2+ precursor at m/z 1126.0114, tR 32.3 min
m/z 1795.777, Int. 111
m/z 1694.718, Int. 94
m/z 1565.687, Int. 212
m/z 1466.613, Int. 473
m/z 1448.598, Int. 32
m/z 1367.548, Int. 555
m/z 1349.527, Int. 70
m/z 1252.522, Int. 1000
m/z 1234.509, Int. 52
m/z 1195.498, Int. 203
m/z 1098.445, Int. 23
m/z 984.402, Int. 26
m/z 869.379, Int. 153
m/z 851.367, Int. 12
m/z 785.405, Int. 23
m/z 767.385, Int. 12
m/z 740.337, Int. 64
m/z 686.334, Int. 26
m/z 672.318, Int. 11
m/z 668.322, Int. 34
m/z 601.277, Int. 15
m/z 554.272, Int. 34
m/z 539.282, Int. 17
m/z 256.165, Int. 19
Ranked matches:
  ALAAETEVVDGPNDEGEMFTR (prob. 0.99)
PTMs: none | Elemental formula: C94H147N25O37S | Calculated mass: 2250.0110 Da | Precursor mass error: -1.2 ppm | Intensity explained: 99% | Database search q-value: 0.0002 | Protein match: Cytochrome c domain-containing protein (PPAR00522_LOCUS13016, A0A7S0V9L0) | Observed mass: 2250.008 Da | Residues the ladder does not order: A1-A3, A4-E5, G16-E17, M18-R21
Peak assignments: 1252.52 is y11, 1367.55 is y12, 1466.61 is y13, 1565.69 is y14, 1195.50 is y10, 869.38 is y7, 1795.78 is y16, 1694.72 is y15, 1349.53 is y12-H2O, 740.34 is y6, 1234.51 is y11-H2O, 668.32 is b7-H2O, 554.27 is y4, 1448.60 is y13-H2O, 686.33 is b7, 984.40 is y8, 1098.45 is y9, 785.41 is b8, 256.17 is b3, 539.28 is b6-H2O, 851.37 is y7-H2O, 767.39 is b8-H2O

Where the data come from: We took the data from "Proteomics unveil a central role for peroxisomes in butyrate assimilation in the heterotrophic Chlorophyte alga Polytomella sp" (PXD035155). Biological source: Polytomella sp. SAG 198.80. Sample conditions: strain: SAG 198.80; material: cells; medium: HBP medium with butyrate (1 gC/L); time: exponential growth phase. The digestion used trypsin. The peptides were measured on Q Exactive HF.